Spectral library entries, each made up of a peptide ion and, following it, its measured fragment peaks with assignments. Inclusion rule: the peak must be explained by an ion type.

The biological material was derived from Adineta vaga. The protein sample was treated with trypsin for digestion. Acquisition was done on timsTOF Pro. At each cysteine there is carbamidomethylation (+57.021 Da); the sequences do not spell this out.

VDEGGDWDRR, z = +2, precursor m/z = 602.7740
```text
314.19 | 0.061 (y2-NH3+),
331.22 | 0.321 (y2+),
374.18 | 0.087 (y5++),
429.22 | 0.064 (y3-NH3+),
431.20 | 0.333 (y7++),
486.72 | 0.171 (y8-H2O++),
495.73 | 1.000 (y8++),
553.24 | 0.170 (y9++),
573.22 | 0.129 (b6+),
593.77 | 0.080 (precursor-H2O++),
594.26 | 0.163 (precursor-NH3++),
614.31 | 0.057 (y4-H2O+),
615.30 | 0.239 (y4-NH3+),
632.33 | 0.234 (y4+),
787.35 | 0.114 (y6-NH3+),
844.37 | 0.127 (y7-NH3+),
874.33 | 0.132 (b8+),
973.42 | 0.152 (y8-NH3+),
990.44 | 0.075 (y8+),
1088.44 | 0.211 (y9-NH3+)
```
ID confidence: 99%

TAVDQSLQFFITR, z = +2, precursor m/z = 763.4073
```text
276.17 | 0.111 (y2+),
387.19 | 0.164 (b4+),
389.25 | 0.369 (y3+),
515.25 | 0.181 (b5+),
536.32 | 0.456 (y4+),
561.31 | 0.186 (y9-H2O++),
570.31 | 0.098 (y9++),
584.27 | 0.119 (b6-H2O+),
602.28 | 0.104 (b6+),
618.83 | 0.106 (y10-H2O++),
677.37 | 0.112 (y11++),
677.87 | 0.161 (y11++ M+1),
683.39 | 0.776 (y5+),
697.35 | 0.103 (b7-H2O+),
715.36 | 0.189 (b7+),
754.40 | 0.135 (precursor-H2O++),
754.89 | 0.135 (precursor-NH3++),
811.45 | 0.890 (y6+),
924.53 | 0.524 (y7+),
1011.56 | 1.000 (y8+),
1122.60 | 0.150 (y9-NH3+),
1139.62 | 0.363 (y9+),
1254.65 | 0.580 (y10+),
1353.71 | 0.108 (y11+)
```
ID confidence: 99%